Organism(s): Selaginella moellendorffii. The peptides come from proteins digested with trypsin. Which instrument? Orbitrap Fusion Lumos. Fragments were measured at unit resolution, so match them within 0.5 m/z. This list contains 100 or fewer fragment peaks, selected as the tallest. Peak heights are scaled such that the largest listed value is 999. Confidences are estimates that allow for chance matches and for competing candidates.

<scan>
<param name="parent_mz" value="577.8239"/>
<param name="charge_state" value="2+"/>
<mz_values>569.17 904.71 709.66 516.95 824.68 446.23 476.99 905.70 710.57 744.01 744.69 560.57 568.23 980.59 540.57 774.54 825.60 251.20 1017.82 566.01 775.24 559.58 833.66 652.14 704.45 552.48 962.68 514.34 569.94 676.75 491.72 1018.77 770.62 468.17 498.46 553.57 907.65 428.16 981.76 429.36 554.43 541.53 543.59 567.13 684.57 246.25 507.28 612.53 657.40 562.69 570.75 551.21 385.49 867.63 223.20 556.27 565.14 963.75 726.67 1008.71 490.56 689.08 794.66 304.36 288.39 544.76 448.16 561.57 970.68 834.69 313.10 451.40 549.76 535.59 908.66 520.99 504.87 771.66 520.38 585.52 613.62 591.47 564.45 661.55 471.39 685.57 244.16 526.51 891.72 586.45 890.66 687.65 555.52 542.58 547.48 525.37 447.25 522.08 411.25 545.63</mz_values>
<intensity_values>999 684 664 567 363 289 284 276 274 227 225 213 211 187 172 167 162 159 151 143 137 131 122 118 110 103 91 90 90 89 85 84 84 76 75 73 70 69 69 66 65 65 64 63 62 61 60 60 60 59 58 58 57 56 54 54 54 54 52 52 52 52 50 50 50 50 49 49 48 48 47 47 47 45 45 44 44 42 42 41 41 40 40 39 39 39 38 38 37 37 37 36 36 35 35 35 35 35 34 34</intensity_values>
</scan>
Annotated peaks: y4 at 490.56 | y5 +T at 591.47 | y6 +L at 704.45 | y7 +E at 833.66 | y8 +A at 904.71 | y9 +L at 1017.82 | b2 +HL at 251.20 | b4 +AE at 451.40 | b5 +L at 564.45 | b7 +TE at 794.66 | b8 +L at 907.65 | b9 +T at 1008.71 | b3-H2O at 304.36 | prec-H2O^2 at 569.17 | y7 isotope at 834.69 | y8 isotope at 905.70 | b8 isotope at 908.66 | y9 isotope at 1018.77
Possible peptides:
* HLAELTELTK, 99%
Explained intensity: 28%
Bond coverage: 9 of 9
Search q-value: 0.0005
From protein: RCK N-terminal domain-containing protein (SELMODRAFT_127003, D8SX49)
Residues: 574-583
Organism: Selaginella moellendorffii
Observed mass: 1153.633 Da